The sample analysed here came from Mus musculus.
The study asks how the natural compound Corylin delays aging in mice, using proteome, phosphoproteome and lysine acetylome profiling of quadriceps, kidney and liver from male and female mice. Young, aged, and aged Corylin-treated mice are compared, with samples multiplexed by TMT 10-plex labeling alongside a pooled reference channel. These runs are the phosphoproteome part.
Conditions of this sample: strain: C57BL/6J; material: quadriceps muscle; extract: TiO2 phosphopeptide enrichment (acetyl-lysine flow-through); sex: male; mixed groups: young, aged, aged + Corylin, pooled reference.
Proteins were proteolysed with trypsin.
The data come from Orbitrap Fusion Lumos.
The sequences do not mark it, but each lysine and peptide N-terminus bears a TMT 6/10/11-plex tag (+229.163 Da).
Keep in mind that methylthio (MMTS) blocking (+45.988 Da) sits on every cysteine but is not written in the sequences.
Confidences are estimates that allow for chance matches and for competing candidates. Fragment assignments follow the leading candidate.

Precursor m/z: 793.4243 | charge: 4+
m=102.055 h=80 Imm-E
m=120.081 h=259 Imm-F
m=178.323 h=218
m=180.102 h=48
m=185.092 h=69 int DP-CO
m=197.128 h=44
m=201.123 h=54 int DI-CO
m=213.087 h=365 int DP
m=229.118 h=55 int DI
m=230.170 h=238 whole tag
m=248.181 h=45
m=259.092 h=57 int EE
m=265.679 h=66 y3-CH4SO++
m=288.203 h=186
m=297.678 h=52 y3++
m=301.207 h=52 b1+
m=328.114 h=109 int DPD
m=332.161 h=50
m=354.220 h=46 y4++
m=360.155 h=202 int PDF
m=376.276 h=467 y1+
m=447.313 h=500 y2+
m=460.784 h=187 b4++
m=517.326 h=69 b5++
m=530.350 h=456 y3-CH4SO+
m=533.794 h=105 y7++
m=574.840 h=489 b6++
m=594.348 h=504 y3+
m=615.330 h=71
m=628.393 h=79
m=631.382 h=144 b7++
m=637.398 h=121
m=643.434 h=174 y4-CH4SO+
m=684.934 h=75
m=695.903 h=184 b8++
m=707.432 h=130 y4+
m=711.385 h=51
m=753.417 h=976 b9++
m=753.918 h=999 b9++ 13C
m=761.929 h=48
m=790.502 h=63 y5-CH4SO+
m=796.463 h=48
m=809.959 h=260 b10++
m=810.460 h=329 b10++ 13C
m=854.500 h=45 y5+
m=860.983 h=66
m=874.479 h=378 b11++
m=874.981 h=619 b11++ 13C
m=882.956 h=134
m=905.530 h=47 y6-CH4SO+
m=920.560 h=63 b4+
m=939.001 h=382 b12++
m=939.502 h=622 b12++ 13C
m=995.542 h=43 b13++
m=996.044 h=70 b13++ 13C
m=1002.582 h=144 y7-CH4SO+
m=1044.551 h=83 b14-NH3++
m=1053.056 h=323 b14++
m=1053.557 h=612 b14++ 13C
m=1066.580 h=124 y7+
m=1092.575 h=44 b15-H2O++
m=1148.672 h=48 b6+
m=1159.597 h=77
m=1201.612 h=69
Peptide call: AFKDIDIEDLEELDPDFIM[Oxidation]AK [99%]
Modifications: oxidation on M19; Intensity explained: 89%; Cleavages seen: 17 of 20; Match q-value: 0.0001; Protein: Eukaryotic translation initiation factor 3 subunit A (Eif3a, P23116); Precursor neutral mass: 3169.668 Da; Stretches of unproven order: F2-D4, P15-D16